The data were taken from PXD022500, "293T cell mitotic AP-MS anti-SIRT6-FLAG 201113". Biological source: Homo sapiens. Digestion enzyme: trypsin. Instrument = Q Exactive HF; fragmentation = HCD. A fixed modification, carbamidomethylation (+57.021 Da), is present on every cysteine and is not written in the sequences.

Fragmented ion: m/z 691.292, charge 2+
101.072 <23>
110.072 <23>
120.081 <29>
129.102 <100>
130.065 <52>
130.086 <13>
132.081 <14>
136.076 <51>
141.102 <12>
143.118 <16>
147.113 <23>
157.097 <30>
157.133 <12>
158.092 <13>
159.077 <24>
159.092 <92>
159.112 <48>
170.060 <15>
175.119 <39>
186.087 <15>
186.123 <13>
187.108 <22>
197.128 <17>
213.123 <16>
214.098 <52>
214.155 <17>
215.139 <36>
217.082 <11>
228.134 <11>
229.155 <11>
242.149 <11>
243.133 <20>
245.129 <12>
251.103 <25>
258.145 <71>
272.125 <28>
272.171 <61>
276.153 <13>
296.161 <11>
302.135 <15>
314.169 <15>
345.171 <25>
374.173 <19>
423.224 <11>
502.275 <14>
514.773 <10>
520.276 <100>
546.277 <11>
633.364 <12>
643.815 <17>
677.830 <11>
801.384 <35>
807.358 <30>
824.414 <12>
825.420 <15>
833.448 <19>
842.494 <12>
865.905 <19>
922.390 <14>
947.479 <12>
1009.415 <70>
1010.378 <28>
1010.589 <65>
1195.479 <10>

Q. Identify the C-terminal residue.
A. That is arginine (R).

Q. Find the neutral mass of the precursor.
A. 1380.569 Da, the result of (m/z minus 1.00728) times 2.

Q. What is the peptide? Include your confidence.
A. WWSDCTANWR
Conf.: 99%

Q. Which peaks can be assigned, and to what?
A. imm W = 159.092, y8 = 1009.415, y1 = 175.119, y6 = 807.358, a2 = 345.171, y7 = 922.390, y1-NH3 = 158.092, y4 = 546.277, y9 = 1195.479